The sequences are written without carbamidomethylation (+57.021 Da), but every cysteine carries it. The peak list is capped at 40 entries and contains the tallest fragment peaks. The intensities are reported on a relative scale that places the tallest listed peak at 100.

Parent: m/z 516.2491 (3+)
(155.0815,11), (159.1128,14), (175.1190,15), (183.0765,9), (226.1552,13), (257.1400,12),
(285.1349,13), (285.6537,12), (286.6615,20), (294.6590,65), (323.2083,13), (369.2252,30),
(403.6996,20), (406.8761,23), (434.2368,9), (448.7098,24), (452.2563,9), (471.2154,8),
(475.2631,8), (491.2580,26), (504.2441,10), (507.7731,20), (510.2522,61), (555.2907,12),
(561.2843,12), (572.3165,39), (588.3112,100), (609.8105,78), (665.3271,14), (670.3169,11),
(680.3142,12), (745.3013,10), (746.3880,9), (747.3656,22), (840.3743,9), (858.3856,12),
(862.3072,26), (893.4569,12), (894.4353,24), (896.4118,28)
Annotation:
y1+ 175.1190
y6-H2O++ 285.6537
y6++ 294.6590
y4+ 434.2368
b8-H2O++ 471.2154
y5+ 491.2580
p-H2O+++ 510.2522
y6+ 588.3112
b6+ 745.3013
b7-H2O+ 840.3743
b7+ 858.3856
Sequence: EKDQDELTPGTASR
Confidence: 0.90
Close rivals: none in contention
Mods: none
Elemental formula: C62H103N19O27
Theoretical neutral mass: 1545.7271 Da
Precursor error: -1.0 ppm
Intensity explained: 38%
Observed mass: 1545.725 Da
Order not shown by the fragments: E1-E6, T11-S13
Probable second peptide in the scan: QAEPPKPEDGEPPR/3 at m/z 516.26, with y3+ 369.2252, y5+ 555.2907, y6+ 670.3169, y8+ 896.4118

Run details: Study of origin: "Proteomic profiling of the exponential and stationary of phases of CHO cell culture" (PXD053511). The sample derives from Cricetulus griseus. Experimental condition: strain: CHO-K1GS (non-antibody producing); material: cell pellet; medium: CD FortiCHO with 4 mM L-glutamine; treatment: cycloheximide before harvest; dose: 100 µg/ml for 5 min; time: 96 h (exponential phase). The peptides come from proteins digested with trypsin. The instrument in this experiment was Orbitrap Eclipse; ions were fragmented by HCD.